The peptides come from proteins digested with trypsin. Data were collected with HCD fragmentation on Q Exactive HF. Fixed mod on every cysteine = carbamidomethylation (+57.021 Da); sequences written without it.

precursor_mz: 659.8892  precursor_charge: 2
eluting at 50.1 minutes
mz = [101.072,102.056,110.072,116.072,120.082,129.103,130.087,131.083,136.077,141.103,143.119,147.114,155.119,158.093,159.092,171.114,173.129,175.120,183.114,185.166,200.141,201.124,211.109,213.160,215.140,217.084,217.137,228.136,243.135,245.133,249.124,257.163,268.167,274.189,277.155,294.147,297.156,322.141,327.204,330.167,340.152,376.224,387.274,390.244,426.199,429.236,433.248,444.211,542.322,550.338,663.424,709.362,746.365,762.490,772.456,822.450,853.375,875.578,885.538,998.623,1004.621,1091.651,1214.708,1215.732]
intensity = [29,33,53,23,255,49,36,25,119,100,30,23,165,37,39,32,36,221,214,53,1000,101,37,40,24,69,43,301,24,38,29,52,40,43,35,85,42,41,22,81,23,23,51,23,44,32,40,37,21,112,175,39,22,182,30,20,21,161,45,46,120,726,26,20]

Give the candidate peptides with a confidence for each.
NISELVIYLVR, near certain

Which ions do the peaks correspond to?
{"200.14": "a2", "1091.65": "y9", "228.14": "b2", "175.12": "y1", "183.11": "internal-IS-H2O", "762.49": "y6", "663.42": "y5", "875.58": "y7", "1004.62": "y8", "136.08": "Y immonium", "550.34": "y4", "201.12": "internal-IS", "330.17": "internal-ISE", "217.08": "internal-SE", "185.17": "internal-LV-CO", "257.16": "y2-NH3", "387.27": "y3", "426.20": "b4-H2O", "274.19": "y2", "297.16": "b3-H2O", "213.16": "internal-LV", "211.11": "b2-NH3", "444.21": "b4", "158.09": "y1-NH3", "173.13": "internal-IS-CO", "277.16": "internal-IY", "102.06": "E immonium", "429.24": "internal-SELV", "243.14": "internal-EL", "215.14": "internal-EL-CO", "376.22": "internal-VIY", "390.24": "internal-IYL"}